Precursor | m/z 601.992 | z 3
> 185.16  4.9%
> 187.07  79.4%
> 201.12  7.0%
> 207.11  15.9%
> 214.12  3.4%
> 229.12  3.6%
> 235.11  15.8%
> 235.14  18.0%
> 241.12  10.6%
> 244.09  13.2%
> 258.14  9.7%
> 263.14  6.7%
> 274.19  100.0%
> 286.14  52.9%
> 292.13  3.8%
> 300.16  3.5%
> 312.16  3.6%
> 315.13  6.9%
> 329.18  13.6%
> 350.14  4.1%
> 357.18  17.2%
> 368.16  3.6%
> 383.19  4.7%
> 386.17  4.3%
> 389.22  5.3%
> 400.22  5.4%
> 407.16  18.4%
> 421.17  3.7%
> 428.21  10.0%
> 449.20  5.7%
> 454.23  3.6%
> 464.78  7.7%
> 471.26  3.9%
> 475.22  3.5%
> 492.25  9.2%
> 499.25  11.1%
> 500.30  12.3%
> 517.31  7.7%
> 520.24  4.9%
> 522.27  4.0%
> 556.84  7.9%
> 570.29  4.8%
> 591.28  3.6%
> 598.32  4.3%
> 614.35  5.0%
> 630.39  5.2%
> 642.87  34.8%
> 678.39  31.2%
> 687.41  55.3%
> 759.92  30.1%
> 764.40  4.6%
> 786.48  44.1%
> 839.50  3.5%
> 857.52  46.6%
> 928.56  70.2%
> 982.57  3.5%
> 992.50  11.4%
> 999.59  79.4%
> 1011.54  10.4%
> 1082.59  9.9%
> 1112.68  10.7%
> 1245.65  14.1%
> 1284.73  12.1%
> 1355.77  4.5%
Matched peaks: 274.19 = y2 +VR, 389.22 = y3 +D, 517.31 = y4 +K, 630.39 = y5 +L, 687.41 = y6 +G, 786.48 = y7 +V, 857.52 = y8 +A, 928.56 = y9 +A, 464.78 = y9 2+, 999.59 = y10 +A, 500.30 = y10 2+, 1112.68 = y11 +I, 556.84 = y11 2+, 614.35 = y12 2+ +D, 1284.73 = y13 +G, 642.87 = y13 2+, 1355.77 = y14 +A, 678.39 = y14 2+, 759.92 = y15 2+ +Y, 187.07 = b2 +DA, 286.14 = b3 +V, 449.20 = b4 +Y, 520.24 = b5 +A, 982.57 = y10-NH3, 258.14 = a3, 492.25 = a5, 201.12 = int(DI-CO), 207.11 = int(YA-CO), 214.12 = int(AAA), 229.12 = int(DI), 235.11 = int(YA), 235.14 = int(VY-CO), 244.09 = int(AGD), 263.14 = int(VY), 292.13 = int(YAG), 300.16 = int(DIA), 357.18 = int(AGDI), 407.16 = int(YAGD)
Best match: DAVYAGDIAAAVGLKDVR
ID confidence: almost certain, 99%
Modified residues: none
Calculated mass: 1802.9527 Da
Matched intensity: 84%
Source protein: Elongation factor G (fusA-1, Q8KAG9)
Residues: 375-392
Organism: Chlorobaculum tepidum
Neutral mass: 1802.954 Da
Order not shown by the fragments: D1-A2, V17-R18

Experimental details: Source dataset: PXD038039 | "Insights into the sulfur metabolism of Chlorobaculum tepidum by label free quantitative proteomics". Sample species: Chlorobaculum tepidum TLS. Recorded for this sample: material: extracellular sulfur globules; time: 40 hours post incubation. Enzyme: trypsin. Peptide fragmentation: HCD.